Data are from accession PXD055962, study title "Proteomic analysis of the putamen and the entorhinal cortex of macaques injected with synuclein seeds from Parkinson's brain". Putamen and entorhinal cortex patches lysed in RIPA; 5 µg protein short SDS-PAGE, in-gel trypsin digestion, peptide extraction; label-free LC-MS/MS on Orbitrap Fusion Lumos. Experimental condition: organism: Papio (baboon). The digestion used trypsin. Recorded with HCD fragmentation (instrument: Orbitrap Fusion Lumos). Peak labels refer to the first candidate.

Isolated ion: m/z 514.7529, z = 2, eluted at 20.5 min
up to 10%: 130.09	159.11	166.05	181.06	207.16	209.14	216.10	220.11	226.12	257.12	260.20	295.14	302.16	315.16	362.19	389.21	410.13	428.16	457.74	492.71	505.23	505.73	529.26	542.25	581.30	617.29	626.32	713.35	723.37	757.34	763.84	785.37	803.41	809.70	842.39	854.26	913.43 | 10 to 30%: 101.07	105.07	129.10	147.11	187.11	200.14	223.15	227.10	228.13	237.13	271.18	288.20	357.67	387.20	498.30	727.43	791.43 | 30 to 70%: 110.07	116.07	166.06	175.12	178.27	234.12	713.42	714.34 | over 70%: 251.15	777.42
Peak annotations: [(101.07, "imm. Q"), (116.07, "y1"), (226.12, "b2-H2O"), (227.10, "b2-NH3"), (315.16, "y3"), (357.67, "b7++"), (529.26, "b5"), (714.34, "b7"), (785.37, "b8"), (913.43, "b9")]
Plausible peptides:
1. DKDVAGQAQP: 65%
2. SVQPPSEER: 10%
Different peptides fit this precursor.
Neutral mass: 1027.491 Da